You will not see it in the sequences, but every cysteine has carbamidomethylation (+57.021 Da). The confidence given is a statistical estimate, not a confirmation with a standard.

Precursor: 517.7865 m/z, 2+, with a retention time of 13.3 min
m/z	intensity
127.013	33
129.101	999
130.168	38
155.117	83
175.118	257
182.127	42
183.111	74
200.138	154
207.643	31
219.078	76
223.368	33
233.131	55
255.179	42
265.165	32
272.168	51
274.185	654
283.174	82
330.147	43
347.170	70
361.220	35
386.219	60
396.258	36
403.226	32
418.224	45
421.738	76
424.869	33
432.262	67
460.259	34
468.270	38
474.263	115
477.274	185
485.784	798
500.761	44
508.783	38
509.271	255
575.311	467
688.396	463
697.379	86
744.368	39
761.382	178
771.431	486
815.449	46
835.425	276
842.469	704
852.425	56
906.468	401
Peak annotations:
m/z 175.118: y1 +R
m/z 274.185: y2 +V
m/z 403.226: y3 +E
m/z 474.263: y4 +A
m/z 575.311: y5 +T
m/z 688.396: y6 +I
m/z 835.425: y7 +M(ox)
m/z 418.224: y7²⁺
m/z 906.468: y8 +A
m/z 200.138: b2 +KA
m/z 347.170: b3 +M(ox)
m/z 460.259: b4 +I
m/z 761.382: b7 +TAE
m/z 771.431: y7-CH4SO
m/z 386.219: y7-CH4SO²⁺
m/z 842.469: y8-CH4SO
m/z 182.127: b2-H2O
m/z 183.111: b2-NH3
m/z 283.174: b3-CH4SO
m/z 330.147: b3-NH3
m/z 396.258: b4-CH4SO
m/z 697.379: b7-CH4SO
m/z 744.368: b7-NH3
m/z 432.262: a4
m/z 485.784: precursor-CH4SO²⁺
m/z 508.783: precursor-H2O²⁺
m/z 509.271: precursor-NH3²⁺
m/z 219.078: internal AM(ox)
Possible sequences:
  KAM(ox)ITAEVR [almost certain]
Molecular formula: C43H79N13O14S | Theoretical neutral mass: 1033.5590 Da | Intensity explained: 76% | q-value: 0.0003 | Order not shown by the fragments: none

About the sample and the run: Cleaved with trypsin. Acquisition: HCD on Orbitrap Exploris 480.